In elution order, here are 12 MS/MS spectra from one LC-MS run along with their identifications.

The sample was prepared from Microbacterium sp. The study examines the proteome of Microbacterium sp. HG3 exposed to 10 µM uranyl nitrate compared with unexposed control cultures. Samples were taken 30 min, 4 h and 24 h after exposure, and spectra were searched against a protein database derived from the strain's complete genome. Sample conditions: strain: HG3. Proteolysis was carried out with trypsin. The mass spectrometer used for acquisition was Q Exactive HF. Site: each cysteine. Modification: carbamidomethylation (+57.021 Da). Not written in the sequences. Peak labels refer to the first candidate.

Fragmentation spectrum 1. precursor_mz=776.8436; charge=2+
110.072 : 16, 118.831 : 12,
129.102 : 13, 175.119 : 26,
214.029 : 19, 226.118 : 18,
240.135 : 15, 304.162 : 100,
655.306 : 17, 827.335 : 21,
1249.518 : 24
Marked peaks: y2 = 304.16, y1 = 175.12, b12 = 1249.52, b8 = 827.34, y5 = 655.31, immonium H = 110.07
Best match: [-17.0265]-QTGSFGEHAHVDER
Conf.: high

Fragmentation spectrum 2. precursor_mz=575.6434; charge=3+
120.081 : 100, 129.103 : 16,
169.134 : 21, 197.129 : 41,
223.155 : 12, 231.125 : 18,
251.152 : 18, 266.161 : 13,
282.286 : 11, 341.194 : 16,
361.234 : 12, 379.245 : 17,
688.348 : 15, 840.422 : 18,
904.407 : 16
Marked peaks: immonium F = 120.08, internal PV = 197.13, internal PV-CO = 169.13, internal HI = 251.15, y8-CH4SO = 840.42, b3 = 379.25, y1-H2O = 129.10, y3 = 341.19, y6 = 688.35, b2 = 266.16, internal HI-CO = 223.16, b3-H2O = 361.23
Best match: KHIPVFVSETM[+15.9949]VGHK
Conf.: high

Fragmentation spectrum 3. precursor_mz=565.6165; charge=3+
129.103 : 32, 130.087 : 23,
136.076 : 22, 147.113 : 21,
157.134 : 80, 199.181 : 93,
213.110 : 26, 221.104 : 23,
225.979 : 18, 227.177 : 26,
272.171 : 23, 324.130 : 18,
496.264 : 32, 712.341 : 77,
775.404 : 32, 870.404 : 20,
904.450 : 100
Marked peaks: a2 = 157.13, y6 = 712.34, y4 = 496.26, y2 = 272.17, immonium Y = 136.08, b8 = 870.40, internal GHE = 324.13
Best match: ALGHEYQAITDHSPR
Conf.: high

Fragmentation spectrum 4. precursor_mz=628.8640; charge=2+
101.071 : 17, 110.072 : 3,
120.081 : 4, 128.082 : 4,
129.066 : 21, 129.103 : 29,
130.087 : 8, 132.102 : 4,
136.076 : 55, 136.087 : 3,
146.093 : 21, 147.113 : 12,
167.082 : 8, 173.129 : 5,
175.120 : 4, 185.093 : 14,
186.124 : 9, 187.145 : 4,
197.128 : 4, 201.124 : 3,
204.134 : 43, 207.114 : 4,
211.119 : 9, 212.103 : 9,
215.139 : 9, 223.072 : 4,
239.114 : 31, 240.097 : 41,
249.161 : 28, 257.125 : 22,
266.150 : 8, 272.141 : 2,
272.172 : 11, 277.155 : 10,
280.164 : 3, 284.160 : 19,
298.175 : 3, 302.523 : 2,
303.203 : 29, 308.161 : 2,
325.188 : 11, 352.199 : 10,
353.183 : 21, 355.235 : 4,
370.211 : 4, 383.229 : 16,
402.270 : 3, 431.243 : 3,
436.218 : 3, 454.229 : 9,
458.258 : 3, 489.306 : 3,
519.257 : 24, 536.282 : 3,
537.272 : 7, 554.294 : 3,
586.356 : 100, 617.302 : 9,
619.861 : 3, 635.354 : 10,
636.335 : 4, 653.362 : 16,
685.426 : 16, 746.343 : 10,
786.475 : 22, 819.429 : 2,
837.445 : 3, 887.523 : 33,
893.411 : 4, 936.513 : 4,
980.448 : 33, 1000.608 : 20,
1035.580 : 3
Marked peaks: y6 = 586.36, y2 = 204.13, b2-NH3 = 240.10, y9 = 887.52, b2-H2O = 239.11, y3 = 303.20, y1-H2O = 129.10, b2 = 257.13, y8 = 786.48, b3-NH3 = 353.18, y10 = 1000.61, internal VPS = 284.16, a1 = 101.07, internal VPSV = 383.23, y7 = 685.43, b6-H2O = 653.36, internal PS = 185.09, y1 = 147.11, b3-H2O = 352.20, b4-NH3 = 454.23, y2-H2O = 186.12, internal LT = 215.14, y1-NH3 = 130.09, internal PS-H2O = 167.08, internal VPS-H2O = 266.15, internal TV-CO = 173.13, internal VP = 197.13, internal LT-CO = 187.15, b3 = 370.21, b9-H2O = 936.51, y5 = 489.31, y4 = 402.27, prec-H2O^2 = 619.86, internal TVP = 298.18, b8-H2O = 837.45, b5-H2O = 554.29, internal TVP-H2O = 280.16, internal TV = 201.12, b10-H2O = 1035.58
Best match: QQLTTVPSVVGK
Conf.: very high
Probably mixed in: YLSFEGENAAR/2 at m/z 628.80, with y1 = 175.12, b2 = 277.16, y6 = 617.30, y7 = 746.34, y8 = 893.41, y9 = 980.45

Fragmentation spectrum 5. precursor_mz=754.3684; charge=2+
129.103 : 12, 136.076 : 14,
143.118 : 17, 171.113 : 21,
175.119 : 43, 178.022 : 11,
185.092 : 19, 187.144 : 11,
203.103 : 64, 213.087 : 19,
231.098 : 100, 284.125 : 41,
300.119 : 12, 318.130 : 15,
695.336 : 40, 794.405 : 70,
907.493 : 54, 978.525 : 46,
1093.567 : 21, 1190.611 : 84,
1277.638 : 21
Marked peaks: b2 = 231.10, y10 = 1190.61, y6 = 794.41, a2 = 203.10, y7 = 907.49, y8 = 978.53, y1 = 175.12, internal PDA = 284.13, y5 = 695.34, y11 = 1277.64, b2-H2O = 213.09, internal SP = 185.09, b3 = 318.13, immonium Y = 136.08, b3-H2O = 300.12
Best match: TESPDALVEYVER
Conf.: very high

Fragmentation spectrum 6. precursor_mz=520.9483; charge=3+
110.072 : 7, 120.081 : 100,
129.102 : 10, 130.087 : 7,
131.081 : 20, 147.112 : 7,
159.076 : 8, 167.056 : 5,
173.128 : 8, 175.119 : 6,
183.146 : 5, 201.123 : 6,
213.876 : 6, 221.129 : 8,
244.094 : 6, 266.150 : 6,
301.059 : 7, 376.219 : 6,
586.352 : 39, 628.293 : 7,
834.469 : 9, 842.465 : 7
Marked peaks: immonium F = 120.08, y6 = 586.35, internal TG-CO = 131.08, y1-H2O = 129.10, y8 = 834.47, internal TG = 159.08, y1 = 147.11, y1-NH3 = 130.09, b6 = 628.29, b2 = 244.09, y2-NH3 = 201.12, y4 = 376.22
Best match: QDPSVTVTFPLTGAK
Conf.: high

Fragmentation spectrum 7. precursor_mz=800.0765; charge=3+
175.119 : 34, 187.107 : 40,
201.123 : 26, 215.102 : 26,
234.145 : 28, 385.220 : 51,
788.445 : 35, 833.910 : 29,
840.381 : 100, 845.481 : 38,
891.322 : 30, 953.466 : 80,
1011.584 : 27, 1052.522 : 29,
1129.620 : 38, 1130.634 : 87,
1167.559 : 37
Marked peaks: b7 = 840.38, b8 = 953.47, b3 = 385.22, internal VS = 187.11, b10 = 1167.56, y7 = 788.45, b9 = 1052.52, y2 = 234.15, internal VD = 215.10
Best match: RIDPENDLVDVDGTAVQLDVSK
Conf.: high

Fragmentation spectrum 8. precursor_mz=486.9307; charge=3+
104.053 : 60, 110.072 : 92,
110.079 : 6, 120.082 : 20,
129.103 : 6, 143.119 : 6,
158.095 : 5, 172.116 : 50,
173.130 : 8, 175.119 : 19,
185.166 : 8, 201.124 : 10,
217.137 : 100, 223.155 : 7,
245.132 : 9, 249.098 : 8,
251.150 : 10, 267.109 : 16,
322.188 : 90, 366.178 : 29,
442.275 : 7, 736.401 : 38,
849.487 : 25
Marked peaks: a2 = 217.14, immonium H = 110.07, y2 = 322.19, immonium M = 104.05, y6 = 736.40, internal VEH = 366.18, y7 = 849.49, immonium F = 120.08, y1 = 175.12, internal EH = 267.11, internal HL = 251.15, internal LS = 201.12, b2 = 245.13, internal LS-CO = 173.13, internal EH-H2O = 249.10, internal HL-CO = 223.16, y1-NH3 = 158.10
Best match: MIVEHLSLVDFR
Conf.: high

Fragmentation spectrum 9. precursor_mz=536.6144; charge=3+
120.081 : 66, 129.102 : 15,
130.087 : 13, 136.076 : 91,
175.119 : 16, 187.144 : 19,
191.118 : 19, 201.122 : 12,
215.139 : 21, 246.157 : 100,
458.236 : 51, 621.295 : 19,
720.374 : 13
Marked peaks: y2 = 246.16, immonium Y = 136.08, y4 = 458.24, internal LT = 215.14, internal LT-CO = 187.14, y5 = 621.30, y1 = 175.12, y6 = 720.37, internal VT = 201.12
Best match: SGLTDVTTLVYPDAR
Conf.: high

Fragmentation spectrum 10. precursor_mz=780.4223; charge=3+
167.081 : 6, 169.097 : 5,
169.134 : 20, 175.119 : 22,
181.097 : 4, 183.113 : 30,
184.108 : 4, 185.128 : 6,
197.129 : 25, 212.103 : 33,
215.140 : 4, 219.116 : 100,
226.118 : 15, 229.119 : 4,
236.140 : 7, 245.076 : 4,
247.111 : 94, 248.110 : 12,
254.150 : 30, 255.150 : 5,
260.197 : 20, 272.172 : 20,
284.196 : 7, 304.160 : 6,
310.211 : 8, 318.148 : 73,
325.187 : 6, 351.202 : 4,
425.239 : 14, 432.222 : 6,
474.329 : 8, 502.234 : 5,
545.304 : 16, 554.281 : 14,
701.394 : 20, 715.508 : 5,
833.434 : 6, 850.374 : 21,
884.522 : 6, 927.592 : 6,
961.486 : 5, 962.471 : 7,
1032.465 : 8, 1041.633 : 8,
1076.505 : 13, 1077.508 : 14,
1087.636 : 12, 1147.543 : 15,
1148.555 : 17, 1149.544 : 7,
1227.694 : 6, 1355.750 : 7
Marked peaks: a2 = 219.12, b2 = 247.11, b3 = 318.15, internal NP = 212.10, b2-CH4SO = 183.11, b3-CH4SO = 254.15, internal PV = 197.13, y2 = 260.20, internal PV-CO = 169.13, internal PVLD = 425.24, internal PVLDE = 554.28, y4 = 474.33, y9 = 1041.63, internal PVL = 310.21, y12 = 1355.75, y8 = 927.59, y11 = 1227.69, internal AP = 169.10, y6 = 715.51, internal IT = 215.14, b4-CH4SO = 351.20, internal NP-CO = 184.11, internal DE = 245.08, internal LD = 229.12
Best match: M[+15.9949]VAPVLDEIQADNPDKITILK
Conf.: high

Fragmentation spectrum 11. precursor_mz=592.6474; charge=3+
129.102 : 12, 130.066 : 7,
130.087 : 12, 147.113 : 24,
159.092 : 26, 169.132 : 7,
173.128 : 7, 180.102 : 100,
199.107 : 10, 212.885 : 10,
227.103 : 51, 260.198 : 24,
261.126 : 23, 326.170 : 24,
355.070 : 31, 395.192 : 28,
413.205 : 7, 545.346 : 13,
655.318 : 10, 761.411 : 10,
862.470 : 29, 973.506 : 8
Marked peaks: y7 = 862.47, immonium W = 159.09, y1 = 147.11, internal PEV = 326.17, y2 = 260.20, b2 = 261.13, y4 = 545.35, y1-H2O = 129.10, y1-NH3 = 130.09, b6-H2O = 655.32, y8-NH3 = 973.51, internal PEVS = 413.21
Best match: IM[+15.9949]PEVSLQTSEWVLK
Conf.: high

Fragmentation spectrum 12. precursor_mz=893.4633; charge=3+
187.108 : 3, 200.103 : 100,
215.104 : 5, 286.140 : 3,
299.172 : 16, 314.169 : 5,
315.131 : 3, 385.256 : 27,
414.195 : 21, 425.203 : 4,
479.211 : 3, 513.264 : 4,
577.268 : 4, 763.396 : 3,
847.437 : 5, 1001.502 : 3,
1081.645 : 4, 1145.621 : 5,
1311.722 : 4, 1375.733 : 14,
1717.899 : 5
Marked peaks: b2 = 200.10, y3 = 385.26, b4 = 414.20, b3 = 299.17, y12 = 1375.73, y7 = 847.44, internal VD = 215.10, y15 = 1717.90, y10 = 1145.62, internal VDV = 314.17, b5 = 513.26, y12-CH4SO = 1311.72, y10-CH4SO = 1081.65, internal DVYT = 479.21, internal VD-CO = 187.11, internal AEN = 315.13
Best match: AQVDVYTLAENVTEGLKDM[+15.9949]TVPLR
Conf.: high